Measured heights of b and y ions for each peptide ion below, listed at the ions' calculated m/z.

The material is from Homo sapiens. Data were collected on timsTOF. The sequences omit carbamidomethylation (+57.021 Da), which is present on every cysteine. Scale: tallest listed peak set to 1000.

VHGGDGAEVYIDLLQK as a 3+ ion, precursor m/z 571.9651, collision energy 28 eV
mz:466.204, i:372, label:b5
mz:501.340, i:1000, label:y4
mz:594.263, i:819, label:b7
mz:616.366, i:989, label:y5
mz:723.306, i:585, label:b8
mz:729.451, i:500, label:y6
mz:822.374, i:138, label:b9
mz:892.514, i:404, label:y7
mz:985.437, i:915, label:b10

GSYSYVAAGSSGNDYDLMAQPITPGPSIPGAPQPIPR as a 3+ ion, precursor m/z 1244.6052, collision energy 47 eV
mz:272.172, i:181, label:y2
mz:482.309, i:218, label:y4
mz:523.311, i:936, label:y10++
mz:558.219, i:229, label:b5
mz:643.864, i:160, label:y13++
mz:657.288, i:420, label:b6
mz:692.391, i:724, label:y14++
mz:707.420, i:564, label:y6
mz:728.325, i:356, label:b7
mz:742.915, i:484, label:y15++
mz:778.457, i:372, label:y7
mz:799.362, i:319, label:b8
mz:847.983, i:1000, label:y17++
mz:856.384, i:298, label:b9
mz:932.531, i:505, label:y9
mz:943.416, i:420, label:b10
mz:947.531, i:575, label:y19++
mz:1069.593, i:250, label:y21++
mz:1201.512, i:186, label:b13
mz:1229.700, i:48, label:y12
mz:1383.774, i:176, label:y14
mz:1594.629, i:250, label:b16

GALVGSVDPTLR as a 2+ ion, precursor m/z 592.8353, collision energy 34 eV
mz:242.150, i:413, label:b3
mz:486.303, i:730, label:y4
mz:700.399, i:1000, label:y6
mz:787.431, i:793, label:y7
mz:844.452, i:793, label:y8
mz:943.521, i:937, label:y9
mz:1056.605, i:460, label:y10

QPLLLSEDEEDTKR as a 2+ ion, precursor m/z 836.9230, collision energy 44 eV
mz:339.203, i:945, label:b3
mz:404.262, i:536, label:y3
mz:452.287, i:491, label:b4
mz:648.331, i:582, label:y5
mz:777.374, i:518, label:y6
mz:781.445, i:327, label:b7
mz:892.401, i:282, label:y7
mz:896.472, i:818, label:b8
mz:1021.443, i:818, label:y8
mz:1108.475, i:1000, label:y9
mz:1221.559, i:536, label:y10
mz:1269.584, i:391, label:b11
mz:1334.643, i:409, label:y11
mz:1447.728, i:227, label:y12

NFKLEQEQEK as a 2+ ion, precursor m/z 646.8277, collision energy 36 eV
mz:503.298, i:1000, label:b4
mz:533.257, i:928, label:y4
mz:661.315, i:614, label:y5
mz:790.358, i:711, label:y6
mz:889.441, i:253, label:b7
mz:903.442, i:446, label:y7
mz:1017.500, i:494, label:b8
mz:1031.537, i:675, label:y8

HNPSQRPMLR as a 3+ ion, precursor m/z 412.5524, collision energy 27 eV
mz:288.203, i:344, label:y2
mz:349.162, i:444, label:b3
mz:400.732, i:550, label:y6++
mz:444.248, i:462, label:y7++
mz:492.774, i:788, label:y8++
mz:516.296, i:694, label:y4
mz:549.795, i:1000, label:y9++

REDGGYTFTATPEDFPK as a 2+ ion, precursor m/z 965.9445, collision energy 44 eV
mz:244.166, i:776, label:y2
mz:391.234, i:1000, label:y3
mz:506.261, i:869, label:y4
mz:779.332, i:921, label:b7
mz:904.441, i:605, label:y8
mz:1098.485, i:724, label:b10
mz:1152.557, i:645, label:y10
mz:1199.533, i:605, label:b11
mz:1425.628, i:487, label:b13